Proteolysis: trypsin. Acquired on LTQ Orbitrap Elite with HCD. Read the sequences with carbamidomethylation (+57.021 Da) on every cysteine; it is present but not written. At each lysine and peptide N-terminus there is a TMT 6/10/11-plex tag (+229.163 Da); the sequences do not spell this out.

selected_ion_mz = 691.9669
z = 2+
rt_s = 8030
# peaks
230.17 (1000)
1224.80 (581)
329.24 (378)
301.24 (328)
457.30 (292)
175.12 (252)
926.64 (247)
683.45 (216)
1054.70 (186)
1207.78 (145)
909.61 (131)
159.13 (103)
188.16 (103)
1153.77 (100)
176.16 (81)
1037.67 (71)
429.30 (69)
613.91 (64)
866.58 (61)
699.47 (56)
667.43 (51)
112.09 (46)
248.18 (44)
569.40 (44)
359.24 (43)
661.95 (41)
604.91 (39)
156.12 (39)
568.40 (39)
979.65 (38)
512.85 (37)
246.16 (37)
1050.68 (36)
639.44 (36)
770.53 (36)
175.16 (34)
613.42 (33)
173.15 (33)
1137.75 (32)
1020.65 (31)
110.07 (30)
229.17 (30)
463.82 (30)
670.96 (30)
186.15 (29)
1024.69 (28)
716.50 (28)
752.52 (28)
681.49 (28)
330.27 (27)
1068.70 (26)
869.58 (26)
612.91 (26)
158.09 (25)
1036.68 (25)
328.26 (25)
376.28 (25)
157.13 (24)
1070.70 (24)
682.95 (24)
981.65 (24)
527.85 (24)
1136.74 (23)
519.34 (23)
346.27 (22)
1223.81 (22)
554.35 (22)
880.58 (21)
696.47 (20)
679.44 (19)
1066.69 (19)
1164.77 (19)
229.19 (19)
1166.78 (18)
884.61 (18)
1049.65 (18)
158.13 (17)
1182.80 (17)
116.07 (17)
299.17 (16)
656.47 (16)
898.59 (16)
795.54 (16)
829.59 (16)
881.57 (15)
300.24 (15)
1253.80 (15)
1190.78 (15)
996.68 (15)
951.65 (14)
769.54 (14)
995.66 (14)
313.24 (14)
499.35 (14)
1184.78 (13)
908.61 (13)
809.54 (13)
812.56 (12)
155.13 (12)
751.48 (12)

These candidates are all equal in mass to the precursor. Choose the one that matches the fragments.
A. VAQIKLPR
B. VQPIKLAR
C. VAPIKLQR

Choice B, VQPIKLAR.

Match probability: 0.99
Labelled peaks: [(175.12, "y1"), (246.16, "y2"), (359.24, "y3"), (716.50, "y4"), (829.59, "y5"), (926.64, "y6"), (463.82, "y6++"), (1054.70, "y7"), (527.85, "y7++"), (329.24, "b1"), (457.30, "b2"), (554.35, "b3"), (667.43, "b4"), (1024.69, "b5"), (512.85, "b5++"), (569.40, "b6++"), (604.91, "b7++"), (158.09, "y1-NH3"), (699.47, "y4-NH3"), (812.56, "y5-NH3"), (909.61, "y6-NH3"), (1037.67, "y7-NH3"), (519.34, "y7-NH3++"), (301.24, "a1"), (429.30, "a2"), (639.44, "a4"), (682.95, "parent-H2O++"), (683.45, "parent-NH3++"), (568.40, "PIK internal"), (681.49, "PIKL internal"), (696.47, "QPIK internal"), (752.52, "PIKLA internal"), (112.09, "imm R-NH3"), (230.17, "intact tag")]